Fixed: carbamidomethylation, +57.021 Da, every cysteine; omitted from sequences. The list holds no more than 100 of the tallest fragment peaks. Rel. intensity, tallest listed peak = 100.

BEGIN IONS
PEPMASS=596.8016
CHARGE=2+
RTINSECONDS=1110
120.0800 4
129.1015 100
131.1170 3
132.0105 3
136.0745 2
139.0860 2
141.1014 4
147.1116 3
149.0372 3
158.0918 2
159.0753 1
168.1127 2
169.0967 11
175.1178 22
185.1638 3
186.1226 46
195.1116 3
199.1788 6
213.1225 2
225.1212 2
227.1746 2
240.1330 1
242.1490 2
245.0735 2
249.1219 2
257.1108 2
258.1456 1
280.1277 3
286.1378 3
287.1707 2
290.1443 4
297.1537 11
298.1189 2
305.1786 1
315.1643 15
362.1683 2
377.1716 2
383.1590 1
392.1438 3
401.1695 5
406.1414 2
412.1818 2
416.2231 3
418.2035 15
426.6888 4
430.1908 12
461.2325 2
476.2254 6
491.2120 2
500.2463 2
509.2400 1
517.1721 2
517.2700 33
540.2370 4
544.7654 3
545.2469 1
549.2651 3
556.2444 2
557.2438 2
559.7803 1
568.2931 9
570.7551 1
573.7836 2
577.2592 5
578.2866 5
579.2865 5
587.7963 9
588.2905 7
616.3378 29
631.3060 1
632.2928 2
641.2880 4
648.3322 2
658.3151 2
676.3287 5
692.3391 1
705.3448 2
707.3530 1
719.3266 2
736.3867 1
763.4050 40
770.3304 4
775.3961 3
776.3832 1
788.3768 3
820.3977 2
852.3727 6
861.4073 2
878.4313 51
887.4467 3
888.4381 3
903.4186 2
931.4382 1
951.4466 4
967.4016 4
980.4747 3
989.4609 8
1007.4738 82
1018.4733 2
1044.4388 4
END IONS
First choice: GKEDFVVQDR (99%)
Modified residues: none
Formula: C51H81N15O18
Error: +0.2 ppm
Bond coverage: 9 of 9
Protein: Argonaute protein wago-1 (wago-1, Q21770)
Measured neutral mass: 1191.589 Da
Order taken from the database: none
Annotated peaks: 120.0800 (immonium F), 158.0918 (y1-NH3), 168.1127 (b2-H2O), 169.0967 (b2-NH3), 175.1178 (y1), 186.1226 (b2), 240.1330 (int(KE-H2O)), 245.0735 (int(ED)), 258.1456 (int(KE)), 280.1277 (b5-H2O^2+), 287.1707 (a3), 290.1443 (y2), 297.1537 (b3-H2O), 315.1643 (b3), 362.1683 (int(DFV)), 392.1438 (int(EDF)), 412.1818 (b4-H2O), 418.2035 (y3), 430.1908 (b4), 491.2120 (int(EDFV)), 500.2463 (y4-NH3), 517.2700 (y4), 549.2651 (a5), 568.2931 (y9^2+), 577.2592 (b5), 587.7963 (precursor-H2O^2+), 588.2905 (precursor-NH3^2+), 616.3378 (y5), 648.3322 (a6), 658.3151 (b6-H2O), 676.3287 (b6), 763.4050 (y6), 775.3961 (b7), 861.4073 (y7-NH3), 878.4313 (y7), 989.4609 (y8-H2O), 1007.4738 (y8), 1018.4733 (b9)

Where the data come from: Sample: Caenorhabditis elegans. Conditions of this sample: material: embryos; treatment: heat stress (26 °C); extract: GFP-Trap immunoprecipitation. Digestion was done with trypsin. Note that the data were acquired on Orbitrap Exploris 480 with HCD fragmentation.